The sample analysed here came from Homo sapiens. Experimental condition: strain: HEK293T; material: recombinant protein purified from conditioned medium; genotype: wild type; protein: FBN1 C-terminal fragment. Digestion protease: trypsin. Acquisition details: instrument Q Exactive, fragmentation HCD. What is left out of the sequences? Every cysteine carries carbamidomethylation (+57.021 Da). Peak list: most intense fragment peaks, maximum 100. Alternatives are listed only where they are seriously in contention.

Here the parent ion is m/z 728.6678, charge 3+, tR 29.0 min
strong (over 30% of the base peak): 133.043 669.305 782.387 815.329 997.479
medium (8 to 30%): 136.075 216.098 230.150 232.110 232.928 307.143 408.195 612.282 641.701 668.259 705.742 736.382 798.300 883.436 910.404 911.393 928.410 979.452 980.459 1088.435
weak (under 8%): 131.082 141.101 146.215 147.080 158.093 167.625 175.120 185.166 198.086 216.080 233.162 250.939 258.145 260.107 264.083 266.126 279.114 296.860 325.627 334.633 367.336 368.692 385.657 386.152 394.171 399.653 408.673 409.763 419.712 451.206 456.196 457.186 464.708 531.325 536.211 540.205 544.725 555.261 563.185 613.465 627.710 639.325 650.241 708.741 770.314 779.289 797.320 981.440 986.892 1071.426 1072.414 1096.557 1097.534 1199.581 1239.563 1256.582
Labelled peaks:
y2 +CK	307.143
y3 +T	408.195
y4 +F	555.261
y5 +G	612.282
y6 +G	669.305
y7 +I	782.387
y8 +T	883.436
y9 +N	997.479
y10 +V	1096.557
y11 +C	1256.582
b2 +QH	266.126
b4 +NC	540.205
b5 +Q	668.259
b5++	334.633
b6 +F	815.329
b7 +L	928.410
b7++	464.708
b8 +C	1088.435
b8++	544.725
y9-NH3	980.459
y11-NH3	1239.563
b5-H2O	650.241
b5-H2O++	325.627
b6-H2O	797.320
b6-NH3	798.300
b6-NH3++	399.653
b7-H2O	910.404
b7-NH3	911.393
b7-NH3++	456.196
b8-NH3	1071.426
b8-NH3++	536.211
internal NT-H2O	198.086
internal NT	216.098
internal CV-CO	232.110
internal CV	260.107
imm(C(cam))	133.043
Proposed peptides:
  QHNCQFLCVNTIGGFTCK - tentative
  QHNCQFLCVNTLGGFTCK - tentative
Mass alone cannot separate the I and L versions.
Measured neutral mass: 2182.982 Da